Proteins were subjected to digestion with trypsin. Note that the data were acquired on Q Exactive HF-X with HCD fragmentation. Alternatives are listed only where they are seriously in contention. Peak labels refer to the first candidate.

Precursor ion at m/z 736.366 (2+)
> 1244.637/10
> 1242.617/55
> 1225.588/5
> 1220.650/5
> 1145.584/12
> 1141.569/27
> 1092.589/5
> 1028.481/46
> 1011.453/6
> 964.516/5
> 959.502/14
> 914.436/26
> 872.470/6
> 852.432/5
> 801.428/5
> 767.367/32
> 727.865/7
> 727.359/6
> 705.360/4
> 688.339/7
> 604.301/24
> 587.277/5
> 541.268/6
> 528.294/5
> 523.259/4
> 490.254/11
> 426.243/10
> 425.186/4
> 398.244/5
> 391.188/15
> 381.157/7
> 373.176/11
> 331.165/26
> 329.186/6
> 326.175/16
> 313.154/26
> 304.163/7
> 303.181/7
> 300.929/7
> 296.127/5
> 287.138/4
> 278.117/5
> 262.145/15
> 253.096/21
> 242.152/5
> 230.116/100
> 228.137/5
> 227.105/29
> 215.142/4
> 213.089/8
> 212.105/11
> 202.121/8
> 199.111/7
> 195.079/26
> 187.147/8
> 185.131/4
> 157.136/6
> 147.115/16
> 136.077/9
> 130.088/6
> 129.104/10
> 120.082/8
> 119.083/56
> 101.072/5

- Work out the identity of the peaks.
  immonium Q = 101.072, immonium F = 120.082, y1-H2O = 129.104, y1-NH3 = 130.088, immonium Y = 136.077, y1 = 147.115, int(TL-CO) = 187.147, a2 = 202.121, b2-H2O = 212.105, b2-NH3 = 213.089, int(TL) = 215.142, int(LN) = 228.137, b2 = 230.116, y2 = 262.145, int(YN) = 278.117, b3-H2O = 313.154, int(TLN) = 329.186, b3 = 331.165, y3-H2O = 373.176, y3 = 391.188, int(NFY) = 425.186, b4-H2O = 426.243, y4 = 490.254, b5-NH3 = 541.268, y5-NH3 = 587.277, y5 = 604.301, b6-NH3 = 688.339, b6 = 705.360, precursor-H2O++ = 727.359, precursor-H2O++ M+1 = 727.865, y6 = 767.367, y7 = 914.436, y8-NH3 = 1011.453, y8 = 1028.481, y9 = 1141.569, y10-NH3 = 1225.588, y10 = 1242.617

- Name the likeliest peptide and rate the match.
  TQTLNFYNVEDK
How sure: secure, 99%